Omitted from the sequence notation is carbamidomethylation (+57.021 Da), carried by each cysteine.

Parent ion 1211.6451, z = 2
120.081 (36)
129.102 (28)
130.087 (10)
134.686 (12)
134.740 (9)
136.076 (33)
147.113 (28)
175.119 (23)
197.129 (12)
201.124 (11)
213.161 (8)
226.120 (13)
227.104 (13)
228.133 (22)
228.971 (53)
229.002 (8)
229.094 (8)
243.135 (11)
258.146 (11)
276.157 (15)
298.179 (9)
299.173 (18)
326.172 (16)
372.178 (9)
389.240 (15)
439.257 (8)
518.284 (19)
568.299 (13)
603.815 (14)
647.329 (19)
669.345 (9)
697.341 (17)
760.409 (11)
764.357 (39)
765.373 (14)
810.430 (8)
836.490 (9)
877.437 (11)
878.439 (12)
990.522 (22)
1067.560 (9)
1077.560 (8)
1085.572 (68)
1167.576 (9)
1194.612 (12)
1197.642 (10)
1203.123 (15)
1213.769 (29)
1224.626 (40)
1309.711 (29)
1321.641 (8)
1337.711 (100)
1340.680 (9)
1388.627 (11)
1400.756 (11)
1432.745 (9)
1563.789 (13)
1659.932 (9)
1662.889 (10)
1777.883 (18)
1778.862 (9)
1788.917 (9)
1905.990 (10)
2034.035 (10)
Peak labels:
147.113  y1
276.157  y2
389.240  y3
518.284  y4
647.329  y5
760.409  y6
1085.572  y9
1432.745  y12
764.357  b6
877.437  b7
990.522  b8
1077.560  b9
1224.626  b10
1337.711  b11
1563.789  b13
1662.889  b14
2034.035  b17
129.102  y1-H2O
130.087  y1-NH3
258.146  y2-H2O
1067.560  y9-H2O
603.815  b10-H2O²⁺
1309.711  a11
1203.123  precursor-NH3²⁺
201.124  int TV
213.161  int VI
227.104  int PE
243.135  int IE
326.172  int PEV
372.178  int IEE
439.257  int IPEV
568.299  int PEVIE
697.341  int PEVIEE
120.081  immonium F
136.076  immonium Y
878.439  b7 13C
Peptide: RETVYDIISFIPEVIEELEK 0.99
Modifications: none
Formula: C111H176N24O36
Matched intensity: 66%
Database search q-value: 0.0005
Residues the ladder does not order: R1-D6, P12-E13

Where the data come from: Sample details: organism: Metallosphaera javensis and Candidatus Micrarchaeota ARM-1; material: whole cells; treatment: co-culture with symbiont ARM-1. Protein cleavage by trypsin. Spectra were acquired by HCD fragmentation; the instrument was Orbitrap Exploris 480.